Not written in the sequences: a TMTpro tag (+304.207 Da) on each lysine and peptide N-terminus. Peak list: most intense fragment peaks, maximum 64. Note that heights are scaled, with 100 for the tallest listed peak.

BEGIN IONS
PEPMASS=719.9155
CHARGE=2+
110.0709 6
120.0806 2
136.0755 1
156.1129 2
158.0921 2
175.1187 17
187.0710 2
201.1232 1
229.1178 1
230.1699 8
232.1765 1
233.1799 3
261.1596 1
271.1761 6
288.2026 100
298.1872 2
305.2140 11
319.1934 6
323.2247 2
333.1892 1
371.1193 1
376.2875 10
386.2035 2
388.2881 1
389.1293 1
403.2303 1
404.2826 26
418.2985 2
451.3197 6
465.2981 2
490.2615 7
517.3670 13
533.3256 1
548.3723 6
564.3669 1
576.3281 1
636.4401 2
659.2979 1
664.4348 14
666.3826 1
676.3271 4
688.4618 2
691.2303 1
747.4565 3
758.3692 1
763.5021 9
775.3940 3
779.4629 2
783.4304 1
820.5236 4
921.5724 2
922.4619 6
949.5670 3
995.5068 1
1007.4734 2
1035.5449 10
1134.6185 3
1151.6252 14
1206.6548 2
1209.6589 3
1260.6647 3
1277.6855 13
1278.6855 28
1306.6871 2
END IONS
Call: VLFVGESDIR
Match probability: 0.99
Mods: only the fixed ones
Calculated mass: 1437.8152 Da
Precursor mass error: +0.9 ppm
Share of listed intensity explained: 70%
From protein: HCLS1-binding protein 3 (Hs1bp3, Q3TC93)
Measured neutral mass: 1437.816 Da
Peaks accounted for:
120.0806,imm F
158.0921,y1-NH3
175.1187,y1
187.0710,internal GE
201.1232,internal DI-CO
229.1178,internal DI
261.1596,internal LF
271.1761,y2-NH3
288.2026,y2
305.2140,whole tag
376.2875,a1
386.2035,y3-NH3
389.1293,internal GESD
403.2303,y3
404.2826,b1
490.2615,y4
517.3670,b2
636.4401,a3
659.2979,y6-NH3
664.4348,b3
676.3271,y6
758.3692,y7-NH3
763.5021,b4
775.3940,y7
820.5236,b5
921.5724,a6
922.4619,y8
949.5670,b6
1035.5449,y9
1151.6252,b8

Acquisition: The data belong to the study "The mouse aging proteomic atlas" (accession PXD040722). Sample from Mus musculus. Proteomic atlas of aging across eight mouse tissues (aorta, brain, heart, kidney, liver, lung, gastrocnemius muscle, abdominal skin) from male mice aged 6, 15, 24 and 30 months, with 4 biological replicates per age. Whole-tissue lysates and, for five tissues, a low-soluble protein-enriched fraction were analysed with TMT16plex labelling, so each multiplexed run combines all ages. Recorded for this sample: strain: C57BL/6J; genotype: wild type; mixed in run: ages 6, 15, 24 and 30 months. Peptides were generated by digestion with trypsin. Mass spectrometer: Orbitrap Fusion Lumos.